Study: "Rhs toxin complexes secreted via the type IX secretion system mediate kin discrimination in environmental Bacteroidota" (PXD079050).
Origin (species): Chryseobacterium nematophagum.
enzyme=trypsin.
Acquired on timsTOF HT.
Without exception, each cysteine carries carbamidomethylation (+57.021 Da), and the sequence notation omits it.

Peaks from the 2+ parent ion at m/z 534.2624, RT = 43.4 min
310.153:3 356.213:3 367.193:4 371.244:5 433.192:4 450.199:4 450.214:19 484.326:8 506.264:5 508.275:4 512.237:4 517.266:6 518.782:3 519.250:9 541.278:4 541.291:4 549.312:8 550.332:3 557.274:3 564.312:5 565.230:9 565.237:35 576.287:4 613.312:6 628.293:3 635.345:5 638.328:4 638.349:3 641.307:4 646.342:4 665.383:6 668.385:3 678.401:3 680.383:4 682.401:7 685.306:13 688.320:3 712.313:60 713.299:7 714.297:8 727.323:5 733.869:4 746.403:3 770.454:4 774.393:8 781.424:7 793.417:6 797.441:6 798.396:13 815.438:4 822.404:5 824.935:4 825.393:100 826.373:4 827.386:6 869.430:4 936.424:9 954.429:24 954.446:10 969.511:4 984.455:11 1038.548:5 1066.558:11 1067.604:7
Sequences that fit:
1. IELFDMSGR: 99%
PTMs: none
Error: -1.4 ppm
Bond coverage: 5 of 8
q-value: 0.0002
Observed mass: 1066.510 Da
Order not fixed by the main ion series: M6-R9
Interpreted peaks: {"b3": 356.213, "y4-NH3": 433.192, "y4": 450.214, "y5": 565.237, "y6": 712.313, "y7": 825.393, "y8-H2O": 936.424, "y8": 954.429}